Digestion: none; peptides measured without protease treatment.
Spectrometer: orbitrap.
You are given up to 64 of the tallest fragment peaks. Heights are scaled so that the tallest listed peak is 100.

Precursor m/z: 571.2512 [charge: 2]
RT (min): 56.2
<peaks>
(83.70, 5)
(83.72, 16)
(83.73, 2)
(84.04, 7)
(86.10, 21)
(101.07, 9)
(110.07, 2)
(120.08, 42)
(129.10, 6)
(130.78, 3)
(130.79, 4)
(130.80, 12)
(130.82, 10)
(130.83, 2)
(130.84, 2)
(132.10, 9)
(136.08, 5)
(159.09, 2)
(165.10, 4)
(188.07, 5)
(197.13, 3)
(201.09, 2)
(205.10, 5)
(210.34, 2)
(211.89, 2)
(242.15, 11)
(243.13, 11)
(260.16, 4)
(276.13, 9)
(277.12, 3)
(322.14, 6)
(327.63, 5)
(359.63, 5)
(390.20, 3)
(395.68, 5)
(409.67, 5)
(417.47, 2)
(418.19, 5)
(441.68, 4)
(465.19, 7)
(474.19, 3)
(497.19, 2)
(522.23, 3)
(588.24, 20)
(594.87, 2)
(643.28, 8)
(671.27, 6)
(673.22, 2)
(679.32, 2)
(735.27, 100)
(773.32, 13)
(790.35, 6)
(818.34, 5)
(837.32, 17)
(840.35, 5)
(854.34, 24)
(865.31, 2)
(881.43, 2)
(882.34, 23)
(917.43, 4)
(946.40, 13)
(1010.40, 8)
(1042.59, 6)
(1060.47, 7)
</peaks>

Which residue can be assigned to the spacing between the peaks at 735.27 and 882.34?
It works out to 147.07, which fits phenylalanine (F) (residue mass 147.07).

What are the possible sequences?
SRDDNM[+15.9949]FQI
P(correct): 99%

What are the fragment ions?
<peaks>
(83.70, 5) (unknown)
(83.72, 16) (unknown)
(83.73, 2) (unknown)
(84.04, 7) (Imm-Q-17)
(86.10, 21) (Imm-L/I)
(101.07, 9) (Imm-Q)
(110.07, 2) (unknown)
(120.08, 42) (Imm-F)
(129.10, 6) (unknown)
(130.78, 3) (unknown)
(130.79, 4) (unknown)
(130.80, 12) (unknown)
(130.82, 10) (unknown)
(130.83, 2) (unknown)
(130.84, 2) (unknown)
(132.10, 9) (y1)
(136.08, 5) (unknown)
(159.09, 2) (unknown)
(165.10, 4) (unknown)
(188.07, 5) (unknown)
(197.13, 3) (unknown)
(201.09, 2) (unknown)
(205.10, 5) (unknown)
(210.34, 2) (unknown)
(211.89, 2) (unknown)
(242.15, 11) (y2-18)
(243.13, 11) (y2-17)
(260.16, 4) (y2)
(276.13, 9) (internal FQ)
(277.12, 3) (unknown)
(322.14, 6) (unknown)
(327.63, 5) (unknown)
(359.63, 5) (b6-17(2+))
(390.20, 3) (y3-17)
(395.68, 5) (unknown)
(409.67, 5) (unknown)
(417.47, 2) (unknown)
(418.19, 5) (unknown)
(441.68, 4) (b7(2+))
(465.19, 7) (unknown)
(474.19, 3) (b4)
(497.19, 2) (b8-17(2+))
(522.23, 3) (unknown)
(588.24, 20) (b5)
(594.87, 2) (unknown)
(643.28, 8) (unknown)
(671.27, 6) (b6-64)
(673.22, 2) (unknown)
(679.32, 2) (unknown)
(735.27, 100) (b6)
(773.32, 13) (unknown)
(790.35, 6) (unknown)
(818.34, 5) (b7-64)
(837.32, 17) (unknown)
(840.35, 5) (unknown)
(854.34, 24) (a7)
(865.31, 2) (b7-17)
(881.43, 2) (unknown)
(882.34, 23) (b7)
(917.43, 4) (unknown)
(946.40, 13) (b8-64)
(1010.40, 8) (b8)
(1042.59, 6) (unknown)
(1060.47, 7) (unknown)
</peaks>

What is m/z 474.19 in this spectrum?
What appears at m/z 474.19 is b4, namely the first 4 residues (SRDD), charge 1+.

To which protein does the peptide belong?
Activated RNA polymerase II transcriptional coactivator p15 (SUB1, P53999), residues 58 to 66.

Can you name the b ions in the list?
b4, b5, b6, b7 and b8.

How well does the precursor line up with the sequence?
With a calculated m/z of 571.2508, the error comes to +0.8 ppm.